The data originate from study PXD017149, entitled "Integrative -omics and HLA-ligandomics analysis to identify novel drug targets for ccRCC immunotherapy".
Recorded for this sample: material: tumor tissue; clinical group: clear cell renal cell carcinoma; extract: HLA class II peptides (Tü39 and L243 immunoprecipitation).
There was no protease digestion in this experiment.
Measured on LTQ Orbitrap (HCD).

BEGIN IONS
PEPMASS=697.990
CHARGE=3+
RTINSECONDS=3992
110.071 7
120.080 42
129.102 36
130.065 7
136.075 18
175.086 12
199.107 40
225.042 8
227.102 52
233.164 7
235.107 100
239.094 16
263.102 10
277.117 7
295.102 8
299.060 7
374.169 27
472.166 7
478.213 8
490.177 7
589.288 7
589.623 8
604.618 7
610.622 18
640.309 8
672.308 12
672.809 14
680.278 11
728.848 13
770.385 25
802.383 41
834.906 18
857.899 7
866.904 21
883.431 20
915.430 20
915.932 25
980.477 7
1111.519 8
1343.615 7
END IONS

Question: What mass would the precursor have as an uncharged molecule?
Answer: 2090.948 Da, i.e. (m/z − 1.00728) × 3.

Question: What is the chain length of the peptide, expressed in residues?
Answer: Residues: 17.

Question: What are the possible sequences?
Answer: DFPEFLTMMARKM[Oxidation]KDTD
Match confidence: 0.85
Runners-up: DFPEFLTMM[Oxidation]ARKMKDTD - 0.15

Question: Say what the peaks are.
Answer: {"120.080": "imm(F)", "199.107": "int(PE-CO)", "227.102": "int(PE)", "235.107": "a2", "263.102": "b2", "277.117": "int(EF)", "374.169": "int(FPE)", "478.213": "y4", "610.622": "y15^3", "640.309": "y11-CH4SO^2", "672.308": "y11^2", "672.809": "y11^2+i", "728.848": "y12^2", "770.385": "y13-CH4SO^2", "802.383": "y13^2", "834.906": "y14-CH4SO^2", "857.899": "y14-H2O^2", "866.904": "y14^2", "883.431": "y15-CH4SO^2", "915.430": "y15^2", "915.932": "y15^2+i", "980.477": "y8", "1111.519": "y9", "1343.615": "y11"}